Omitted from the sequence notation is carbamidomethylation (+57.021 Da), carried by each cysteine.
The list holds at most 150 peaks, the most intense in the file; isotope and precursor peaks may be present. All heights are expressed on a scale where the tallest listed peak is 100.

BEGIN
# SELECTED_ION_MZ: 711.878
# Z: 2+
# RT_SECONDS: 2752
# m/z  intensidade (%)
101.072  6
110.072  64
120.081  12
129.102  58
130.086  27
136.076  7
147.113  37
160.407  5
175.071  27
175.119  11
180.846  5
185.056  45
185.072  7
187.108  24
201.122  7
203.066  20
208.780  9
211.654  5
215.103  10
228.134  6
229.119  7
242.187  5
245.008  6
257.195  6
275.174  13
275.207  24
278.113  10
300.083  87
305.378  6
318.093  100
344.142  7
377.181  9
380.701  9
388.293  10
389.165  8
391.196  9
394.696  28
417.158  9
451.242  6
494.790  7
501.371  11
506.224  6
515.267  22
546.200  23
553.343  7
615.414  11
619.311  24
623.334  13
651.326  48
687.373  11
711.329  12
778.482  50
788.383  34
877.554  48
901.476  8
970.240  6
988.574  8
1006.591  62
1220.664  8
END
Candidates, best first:
* DSDVEVYNIIKK [near certain]
Elemental formula: C63H103N15O22 | Share of listed intensity explained: 68% | Cleavages seen: 10 of 11 | Protein's organism: Homo sapiens | Neutral mass: 1421.741 Da | Residues the ladder does not order: D1-S2
Annotated peaks:
  129.10 y1-H2O
  130.09 y1-NH3
  136.08 immonium Y
  147.11 y1
  175.07 a2
  185.06 b2-H2O
  187.11 int(DV-CO)
  201.12 int(VE-CO)
  203.07 b2
  215.10 int(DV)
  228.13 int(NI)
  229.12 int(VE)
  242.19 int(IK)
  257.20 y2-H2O
  275.21 y2
  278.11 int(YN)
  300.08 b3-H2O
  318.09 b3
  344.14 int(DVE)
  377.18 int(VYN)
  388.29 y3
  389.17 a4
  391.20 int(YNI)
  417.16 b4
  494.79 y8-H2O++
  501.37 y4
  506.22 int(EVYN)
  546.20 b5
  553.34 y9++
  615.41 y5
  778.48 y6
  877.55 y7
  988.57 y8-H2O
  1006.59 y8
  1220.66 y10

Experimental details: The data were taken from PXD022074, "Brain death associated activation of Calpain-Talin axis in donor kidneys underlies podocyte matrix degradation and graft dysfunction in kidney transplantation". Sample origin: Homo sapiens. Sample details: run type: fraction series; material: kidney cortex biopsy, pooled; fraction: gel slice 13. For digestion, trypsin was used. Measurements were performed with Q Exactive HF as the instrument.